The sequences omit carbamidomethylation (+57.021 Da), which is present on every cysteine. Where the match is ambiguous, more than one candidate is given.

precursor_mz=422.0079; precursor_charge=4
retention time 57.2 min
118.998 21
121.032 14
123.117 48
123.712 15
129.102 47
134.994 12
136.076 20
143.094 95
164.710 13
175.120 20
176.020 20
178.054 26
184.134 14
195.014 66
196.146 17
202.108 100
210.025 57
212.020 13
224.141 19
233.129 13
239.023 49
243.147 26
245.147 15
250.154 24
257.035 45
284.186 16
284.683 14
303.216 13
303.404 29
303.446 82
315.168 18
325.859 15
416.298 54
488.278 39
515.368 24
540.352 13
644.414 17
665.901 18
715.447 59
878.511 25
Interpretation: QLIKLNPYAEVLKR
Chance of being right: 0.99
PTMs: none
Elemental formula: C78H133N21O20
Matched intensity: 26%
Bond coverage: 9 of 13
Protein match: Large ribosomal subunit protein uL4 C-terminal domain-containing protein (Dvir\GJ10395, B4M6G6)
Protein positions: 327-340
Species: Drosophila virilis
Residues the ladder does not order: Q1-I3, K4-N6
Annotation: 715.447: y6, 416.298: y3, 488.278: y8++, 878.511: y7, 515.368: y4, 136.076: immonium Y, 175.120: y1, 224.141: b2-H2O, 665.901: y11++, 644.414: y5, 325.859: y8+++, 303.216: y2

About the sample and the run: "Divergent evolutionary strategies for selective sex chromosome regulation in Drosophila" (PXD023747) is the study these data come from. Organism(s): Drosophila virilis. Conditions of this sample: treatment: FLAG pull-down of MSL2vir-FLAG; extract: anti-FLAG affinity purification, on-bead tryptic digest. The peptides result from digestion with trypsin. The spectra come from Q Exactive HF, and fragmentation was by HCD.